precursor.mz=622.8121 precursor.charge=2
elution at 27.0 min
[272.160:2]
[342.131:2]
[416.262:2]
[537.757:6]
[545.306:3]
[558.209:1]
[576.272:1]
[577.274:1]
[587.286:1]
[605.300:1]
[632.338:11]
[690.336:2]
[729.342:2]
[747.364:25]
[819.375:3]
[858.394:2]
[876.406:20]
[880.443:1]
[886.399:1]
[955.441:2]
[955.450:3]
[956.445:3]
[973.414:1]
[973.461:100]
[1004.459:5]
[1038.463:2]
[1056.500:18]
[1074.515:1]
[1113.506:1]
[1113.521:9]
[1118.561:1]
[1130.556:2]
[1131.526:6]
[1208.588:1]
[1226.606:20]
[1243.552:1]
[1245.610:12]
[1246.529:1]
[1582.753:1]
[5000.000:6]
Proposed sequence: LGTPEDSEQLR
Conf.: high, 99%
Formula: C51H85N15O21
Monoisotopic mass: 1243.6044 Da
Mass error: +4.2 ppm
Bonds covered: 8 of 10
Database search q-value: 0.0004
Observed mass: 1243.610 Da
Stretches of unproven order: Q9-R11
Peak assignments:
272.160 → b3
342.131 → internal-PED
416.262 → y3
537.757 → y9 2+
545.306 → y4
558.209 → internal-PEDSE
632.338 → y5
747.364 → y6
858.394 → y7-H2O
876.406 → y7
955.450 → y8-H2O
956.445 → y8-H2O iso1
973.461 → y8
1056.500 → y9-H2O
1074.515 → y9
1113.521 → y10-H2O
1131.526 → y10

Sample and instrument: The origin of the sample is Adineta vaga. Protease used: trypsin. The measurements were made on timsTOF Pro.